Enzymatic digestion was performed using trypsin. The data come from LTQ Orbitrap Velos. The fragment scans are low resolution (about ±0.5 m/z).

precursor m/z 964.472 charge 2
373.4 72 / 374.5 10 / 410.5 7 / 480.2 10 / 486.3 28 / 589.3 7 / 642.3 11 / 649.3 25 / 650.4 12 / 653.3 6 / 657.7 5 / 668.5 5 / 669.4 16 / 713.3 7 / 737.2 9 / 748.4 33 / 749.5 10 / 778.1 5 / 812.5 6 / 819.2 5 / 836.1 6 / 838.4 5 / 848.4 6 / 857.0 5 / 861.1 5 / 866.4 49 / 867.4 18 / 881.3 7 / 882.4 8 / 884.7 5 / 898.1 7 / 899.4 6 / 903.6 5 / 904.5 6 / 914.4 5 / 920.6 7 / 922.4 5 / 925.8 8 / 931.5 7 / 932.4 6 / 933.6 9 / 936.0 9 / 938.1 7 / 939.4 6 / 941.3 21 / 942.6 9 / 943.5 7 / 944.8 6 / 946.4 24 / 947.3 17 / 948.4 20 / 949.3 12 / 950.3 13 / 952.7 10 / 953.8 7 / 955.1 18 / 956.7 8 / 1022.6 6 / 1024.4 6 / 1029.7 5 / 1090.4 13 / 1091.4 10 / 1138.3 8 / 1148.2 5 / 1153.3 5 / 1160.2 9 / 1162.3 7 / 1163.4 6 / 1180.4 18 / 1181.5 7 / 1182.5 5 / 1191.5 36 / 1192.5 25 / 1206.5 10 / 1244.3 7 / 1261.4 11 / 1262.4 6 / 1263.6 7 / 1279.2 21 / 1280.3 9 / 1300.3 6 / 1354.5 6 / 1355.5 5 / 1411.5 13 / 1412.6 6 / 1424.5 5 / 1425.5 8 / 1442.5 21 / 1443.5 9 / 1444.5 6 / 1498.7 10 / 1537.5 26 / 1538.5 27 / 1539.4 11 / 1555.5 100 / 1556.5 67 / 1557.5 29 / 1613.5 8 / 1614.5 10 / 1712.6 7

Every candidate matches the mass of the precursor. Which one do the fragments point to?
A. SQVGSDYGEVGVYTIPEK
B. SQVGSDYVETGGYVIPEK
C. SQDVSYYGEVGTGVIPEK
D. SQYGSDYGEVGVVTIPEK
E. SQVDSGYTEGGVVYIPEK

Answer: E, SQVDSGYTEGGVVYIPEK. Matched b and y ions: 13 for A, 15 for B, 13 for C, 8 for D and 21 for E.

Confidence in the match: 99%
Annotated peaks: y3 373.4 | y3 isotope 374.5 | y4 486.3 | y5 649.3 | y5 isotope 650.4 | b7 737.2 | y6 748.4 | y6 isotope 749.5 | b8 838.4 | y8 904.5 | b9-NH3 950.3 | prec-H2O++ 955.1 | b10 1024.4 | y10 1090.4 | y10 isotope 1091.4 | b12-H2O 1162.3 | b12 1180.4 | b12 isotope 1181.5 | y11 1191.5 | y11 isotope 1192.5 | b13-H2O 1261.4 | b13 1279.2 | b13 isotope 1280.3 | y12 1354.5 | y12 isotope 1355.5 | y13 1411.5 | y13 isotope 1412.6 | b14-H2O 1424.5 | b14-NH3 1425.5 | b14 1442.5 | b14 isotope 1443.5 | y14 1498.7 | b15-H2O 1537.5 | b15-H2O isotope 1538.5 | b15 1555.5 | b15 isotope 1556.5 | y15 1613.5 | y15 isotope 1614.5 | y16 1712.6